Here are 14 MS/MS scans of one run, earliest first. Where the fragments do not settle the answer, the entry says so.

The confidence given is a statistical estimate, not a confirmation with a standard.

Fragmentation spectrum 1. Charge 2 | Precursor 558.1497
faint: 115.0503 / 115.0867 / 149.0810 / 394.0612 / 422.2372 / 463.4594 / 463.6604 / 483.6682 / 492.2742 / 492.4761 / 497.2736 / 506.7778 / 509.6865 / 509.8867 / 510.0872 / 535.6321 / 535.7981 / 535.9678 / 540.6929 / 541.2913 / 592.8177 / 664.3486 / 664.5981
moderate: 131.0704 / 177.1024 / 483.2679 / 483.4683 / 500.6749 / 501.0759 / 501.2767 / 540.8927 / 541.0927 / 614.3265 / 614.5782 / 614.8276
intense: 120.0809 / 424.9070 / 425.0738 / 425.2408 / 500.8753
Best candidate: no peptide assigned

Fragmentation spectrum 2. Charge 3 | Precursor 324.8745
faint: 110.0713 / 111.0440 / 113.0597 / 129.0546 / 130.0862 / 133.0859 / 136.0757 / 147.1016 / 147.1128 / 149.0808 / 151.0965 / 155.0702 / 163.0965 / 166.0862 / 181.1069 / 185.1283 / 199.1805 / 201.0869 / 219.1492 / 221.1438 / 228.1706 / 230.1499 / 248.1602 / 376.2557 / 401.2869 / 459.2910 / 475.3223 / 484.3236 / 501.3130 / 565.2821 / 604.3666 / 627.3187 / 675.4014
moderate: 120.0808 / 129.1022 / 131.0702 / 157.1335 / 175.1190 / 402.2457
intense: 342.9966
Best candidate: ALLAEVKTK, confident
Calculated monoisotopic mass: 971.6015 Da
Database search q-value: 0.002
Marked peaks: 129.1022 -> y1-H2O, 130.0862 -> y1-NH3, 147.1128 -> y1, 157.1335 -> a2, 185.1283 -> b2, 230.1499 -> y2-H2O, 248.1602 -> y2, 376.2557 -> y3, 475.3223 -> y4, 604.3666 -> y5, 675.4014 -> y6

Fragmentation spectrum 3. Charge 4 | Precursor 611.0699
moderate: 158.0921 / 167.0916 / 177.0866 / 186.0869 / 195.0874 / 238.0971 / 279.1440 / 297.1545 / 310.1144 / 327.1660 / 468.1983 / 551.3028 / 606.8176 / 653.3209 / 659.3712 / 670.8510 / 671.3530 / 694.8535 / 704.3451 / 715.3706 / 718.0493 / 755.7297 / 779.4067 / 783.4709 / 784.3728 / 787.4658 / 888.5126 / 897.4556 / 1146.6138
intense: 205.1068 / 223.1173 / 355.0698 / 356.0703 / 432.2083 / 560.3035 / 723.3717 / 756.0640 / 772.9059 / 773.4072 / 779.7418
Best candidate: unknown

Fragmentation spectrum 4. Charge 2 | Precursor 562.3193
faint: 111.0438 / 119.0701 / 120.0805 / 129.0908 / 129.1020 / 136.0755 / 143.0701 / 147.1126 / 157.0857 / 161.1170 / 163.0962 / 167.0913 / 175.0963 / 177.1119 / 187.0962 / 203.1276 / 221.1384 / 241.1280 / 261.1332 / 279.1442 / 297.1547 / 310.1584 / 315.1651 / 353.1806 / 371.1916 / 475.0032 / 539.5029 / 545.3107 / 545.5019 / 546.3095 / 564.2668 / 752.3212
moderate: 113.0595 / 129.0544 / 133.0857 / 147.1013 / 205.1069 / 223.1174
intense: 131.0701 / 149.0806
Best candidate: no reliable match

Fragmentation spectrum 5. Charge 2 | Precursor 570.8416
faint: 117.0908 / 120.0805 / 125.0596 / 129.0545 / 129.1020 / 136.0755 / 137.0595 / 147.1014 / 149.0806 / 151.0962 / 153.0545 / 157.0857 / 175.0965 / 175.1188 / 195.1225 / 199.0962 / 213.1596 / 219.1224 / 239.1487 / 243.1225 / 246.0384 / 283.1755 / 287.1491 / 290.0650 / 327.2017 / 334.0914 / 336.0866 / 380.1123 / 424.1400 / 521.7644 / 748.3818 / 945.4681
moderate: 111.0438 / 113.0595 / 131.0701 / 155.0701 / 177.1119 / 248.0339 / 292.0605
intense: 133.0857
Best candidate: no peptide assigned

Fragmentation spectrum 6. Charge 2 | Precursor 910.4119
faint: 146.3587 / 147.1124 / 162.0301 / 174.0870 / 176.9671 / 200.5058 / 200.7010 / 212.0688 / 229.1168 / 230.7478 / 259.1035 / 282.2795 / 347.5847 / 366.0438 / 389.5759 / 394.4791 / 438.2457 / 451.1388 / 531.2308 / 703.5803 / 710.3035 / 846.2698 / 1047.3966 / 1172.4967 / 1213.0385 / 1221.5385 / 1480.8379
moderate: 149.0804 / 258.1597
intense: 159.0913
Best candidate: no reliable match

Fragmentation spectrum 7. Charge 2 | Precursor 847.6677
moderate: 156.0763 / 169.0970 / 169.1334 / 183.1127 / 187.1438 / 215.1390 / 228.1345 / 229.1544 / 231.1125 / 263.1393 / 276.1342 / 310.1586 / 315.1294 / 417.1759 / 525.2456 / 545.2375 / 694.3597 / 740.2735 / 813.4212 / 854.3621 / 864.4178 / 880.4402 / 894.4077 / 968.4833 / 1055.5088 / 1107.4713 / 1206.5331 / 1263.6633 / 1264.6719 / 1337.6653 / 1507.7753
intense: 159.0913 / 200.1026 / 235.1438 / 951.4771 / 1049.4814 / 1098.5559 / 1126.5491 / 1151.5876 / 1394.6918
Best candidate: no reliable match

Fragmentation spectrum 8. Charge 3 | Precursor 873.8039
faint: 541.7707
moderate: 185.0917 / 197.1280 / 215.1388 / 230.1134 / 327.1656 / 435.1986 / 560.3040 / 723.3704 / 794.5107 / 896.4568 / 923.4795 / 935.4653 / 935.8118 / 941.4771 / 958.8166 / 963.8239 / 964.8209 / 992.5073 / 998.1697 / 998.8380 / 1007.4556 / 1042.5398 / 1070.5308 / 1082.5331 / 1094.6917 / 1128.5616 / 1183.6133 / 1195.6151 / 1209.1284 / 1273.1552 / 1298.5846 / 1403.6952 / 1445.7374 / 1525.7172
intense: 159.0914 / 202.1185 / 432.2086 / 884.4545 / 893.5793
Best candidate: no peptide assigned

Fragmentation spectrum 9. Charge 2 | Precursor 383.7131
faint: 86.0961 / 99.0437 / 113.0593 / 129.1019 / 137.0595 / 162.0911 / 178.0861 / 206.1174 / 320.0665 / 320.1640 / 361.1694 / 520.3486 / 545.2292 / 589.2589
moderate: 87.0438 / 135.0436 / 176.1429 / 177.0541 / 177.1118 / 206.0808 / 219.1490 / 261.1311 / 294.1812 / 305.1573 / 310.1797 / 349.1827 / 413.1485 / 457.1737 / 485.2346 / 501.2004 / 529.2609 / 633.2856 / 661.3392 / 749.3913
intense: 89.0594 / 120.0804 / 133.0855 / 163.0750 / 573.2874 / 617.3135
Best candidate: none found

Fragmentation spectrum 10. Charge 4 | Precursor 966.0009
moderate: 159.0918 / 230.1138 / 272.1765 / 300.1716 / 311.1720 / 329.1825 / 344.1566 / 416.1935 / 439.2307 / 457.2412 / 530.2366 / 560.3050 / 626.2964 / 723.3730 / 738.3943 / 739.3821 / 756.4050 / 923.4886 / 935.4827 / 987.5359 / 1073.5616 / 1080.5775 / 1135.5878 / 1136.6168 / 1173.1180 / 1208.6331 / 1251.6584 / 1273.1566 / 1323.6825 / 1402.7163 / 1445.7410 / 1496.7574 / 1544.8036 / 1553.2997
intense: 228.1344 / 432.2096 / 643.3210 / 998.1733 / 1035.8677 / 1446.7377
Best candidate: unknown

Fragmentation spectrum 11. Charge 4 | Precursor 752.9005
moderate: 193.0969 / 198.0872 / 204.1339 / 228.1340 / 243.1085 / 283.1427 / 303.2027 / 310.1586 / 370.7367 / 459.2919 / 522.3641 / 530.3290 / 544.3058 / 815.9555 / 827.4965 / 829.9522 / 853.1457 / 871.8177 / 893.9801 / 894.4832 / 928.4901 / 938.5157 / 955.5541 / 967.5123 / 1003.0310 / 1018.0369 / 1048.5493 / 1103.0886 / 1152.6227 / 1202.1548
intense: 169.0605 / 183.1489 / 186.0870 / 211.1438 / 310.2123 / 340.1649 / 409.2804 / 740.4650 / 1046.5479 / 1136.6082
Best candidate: unknown

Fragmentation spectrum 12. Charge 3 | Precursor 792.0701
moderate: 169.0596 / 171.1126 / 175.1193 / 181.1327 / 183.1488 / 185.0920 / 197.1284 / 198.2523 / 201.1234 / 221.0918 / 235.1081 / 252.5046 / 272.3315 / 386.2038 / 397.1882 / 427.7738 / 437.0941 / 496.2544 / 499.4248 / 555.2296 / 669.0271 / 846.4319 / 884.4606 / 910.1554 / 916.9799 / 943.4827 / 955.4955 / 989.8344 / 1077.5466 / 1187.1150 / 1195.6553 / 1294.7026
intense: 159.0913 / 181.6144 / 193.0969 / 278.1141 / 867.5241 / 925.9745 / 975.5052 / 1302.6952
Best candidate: GYGFVSFNSLTALEKIENEQK, probable
Calculated monoisotopic mass: 2373.1852 Da
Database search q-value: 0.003
Marked peaks: 193.0969 -> a2, 221.0918 -> b2, 278.1141 -> b3, 386.2038 -> y3-H2O, 916.9799 -> y16-H2O++, 925.9745 -> y16++, 975.5052 -> y17++, 1077.5466 -> y19++, 1302.6952 -> y11

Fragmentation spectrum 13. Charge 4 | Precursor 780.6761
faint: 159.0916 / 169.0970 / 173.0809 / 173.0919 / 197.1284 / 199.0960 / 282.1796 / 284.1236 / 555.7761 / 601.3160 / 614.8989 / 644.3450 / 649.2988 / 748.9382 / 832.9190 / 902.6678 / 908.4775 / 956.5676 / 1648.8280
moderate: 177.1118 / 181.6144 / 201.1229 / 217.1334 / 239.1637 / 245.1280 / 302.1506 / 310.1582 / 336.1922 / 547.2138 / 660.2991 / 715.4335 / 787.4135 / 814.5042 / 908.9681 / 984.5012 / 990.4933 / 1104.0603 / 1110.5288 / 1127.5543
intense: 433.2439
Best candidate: FDYLVEYHKPASVVPAYLNVVDIAGLVK, possible
Marked peaks: 715.4335 -> y7, 814.5042 -> y8, 908.9681 -> b16++, 990.4933 -> b17++, 1104.0603 -> b19++, 1648.8280 -> b14

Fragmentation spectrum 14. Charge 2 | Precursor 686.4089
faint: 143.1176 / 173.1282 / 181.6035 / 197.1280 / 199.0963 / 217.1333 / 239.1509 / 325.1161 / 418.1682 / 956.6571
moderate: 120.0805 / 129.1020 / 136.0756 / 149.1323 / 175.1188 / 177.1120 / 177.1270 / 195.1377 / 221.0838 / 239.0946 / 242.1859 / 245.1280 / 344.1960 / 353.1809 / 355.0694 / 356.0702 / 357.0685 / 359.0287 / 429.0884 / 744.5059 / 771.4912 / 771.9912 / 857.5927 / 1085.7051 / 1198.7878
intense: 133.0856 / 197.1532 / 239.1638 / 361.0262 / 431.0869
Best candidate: none found

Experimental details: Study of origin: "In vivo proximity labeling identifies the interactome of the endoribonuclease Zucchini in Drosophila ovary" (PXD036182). Sample from Drosophila melanogaster. Conditions of this sample: material: ovary; extract: streptavidin-enriched biotinylated peptides. Proteins were proteolysed with trypsin. Recorded with HCD fragmentation (instrument: Orbitrap Eclipse).